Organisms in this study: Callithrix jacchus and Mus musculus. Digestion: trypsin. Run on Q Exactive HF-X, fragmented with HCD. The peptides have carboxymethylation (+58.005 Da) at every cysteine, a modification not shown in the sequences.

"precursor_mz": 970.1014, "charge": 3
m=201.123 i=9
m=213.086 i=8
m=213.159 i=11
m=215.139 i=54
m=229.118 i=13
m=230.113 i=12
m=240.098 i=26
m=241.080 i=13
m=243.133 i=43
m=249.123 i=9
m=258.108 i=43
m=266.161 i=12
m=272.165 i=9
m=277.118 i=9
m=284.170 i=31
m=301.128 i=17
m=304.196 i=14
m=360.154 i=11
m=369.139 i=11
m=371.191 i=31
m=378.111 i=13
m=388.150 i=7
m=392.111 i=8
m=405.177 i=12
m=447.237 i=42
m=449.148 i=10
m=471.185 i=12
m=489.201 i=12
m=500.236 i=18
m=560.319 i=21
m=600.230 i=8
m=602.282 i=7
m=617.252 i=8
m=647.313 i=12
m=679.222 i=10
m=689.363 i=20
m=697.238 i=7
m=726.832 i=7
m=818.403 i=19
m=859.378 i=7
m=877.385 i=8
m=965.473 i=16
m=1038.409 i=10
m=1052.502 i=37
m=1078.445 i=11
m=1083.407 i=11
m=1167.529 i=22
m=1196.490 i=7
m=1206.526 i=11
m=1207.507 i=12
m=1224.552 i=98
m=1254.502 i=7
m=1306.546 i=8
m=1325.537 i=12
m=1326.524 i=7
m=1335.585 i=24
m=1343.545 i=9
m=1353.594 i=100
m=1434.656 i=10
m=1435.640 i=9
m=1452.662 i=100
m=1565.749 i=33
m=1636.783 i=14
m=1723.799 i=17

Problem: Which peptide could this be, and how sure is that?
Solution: LEQEFTECFSAIVEGDSFEEIYHK
Confidence in the match: 99%

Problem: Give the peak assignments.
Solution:
mz,ion
201.12,internal VE-CO
213.16,internal IV
215.14,a2
229.12,internal VE
230.11,internal EQ-CO
240.10,internal EQ-H2O
243.13,b2
249.12,internal FT
258.11,internal EQ
266.16,y2-H2O
277.12,internal EF
284.17,y2
301.13,internal YH
371.19,b3
392.11,internal TEC
405.18,internal QEF
447.24,y3
500.24,b4
560.32,y4
689.36,y5
726.83,y12++
818.40,y6
859.38,b7-H2O
877.39,b7
965.47,y7
1038.41,b8
1052.50,y8
1167.53,y9
1224.55,y10
1254.50,b10-H2O
1325.54,b11-H2O
1326.52,b11-NH3
1335.59,y11-H2O
1343.55,b11
1353.59,y11
1434.66,y12-H2O
1435.64,y12-NH3
1452.66,y12
1565.75,y13
1636.78,y14

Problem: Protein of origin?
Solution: Disks large homolog 4 (Dlg4, Q62108, Mus musculus), residues 680 to 703 (other genes whose proteins hold it: 1).